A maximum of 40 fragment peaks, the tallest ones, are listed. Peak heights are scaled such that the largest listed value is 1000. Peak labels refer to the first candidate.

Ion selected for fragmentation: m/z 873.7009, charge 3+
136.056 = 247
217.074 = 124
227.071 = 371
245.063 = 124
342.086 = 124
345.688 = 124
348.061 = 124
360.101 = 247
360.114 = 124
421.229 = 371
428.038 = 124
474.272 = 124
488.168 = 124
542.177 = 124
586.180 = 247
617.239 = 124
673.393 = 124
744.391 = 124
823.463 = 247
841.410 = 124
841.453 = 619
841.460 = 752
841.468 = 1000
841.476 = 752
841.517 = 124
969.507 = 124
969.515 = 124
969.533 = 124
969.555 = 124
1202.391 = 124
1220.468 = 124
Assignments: 841.453 (y10), 421.229 (y10(2+)), 360.101 (internal EDD), 474.272 (y6), 617.239 (b6), 744.391 (y9), 969.515 (y12), 1202.391 (b11-H2O)
Potential peptides:
- TAAEEDDDEDEDEDAGAPAAQAGAGAK 60%
Observed mass: 2618.081 Da

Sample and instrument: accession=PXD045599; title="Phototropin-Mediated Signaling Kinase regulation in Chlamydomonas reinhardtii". Sampled organism(s): Chlamydomonas reinhardtii. Protein digestion was performed with trypsin. The measurements were made on TripleTOF 5600.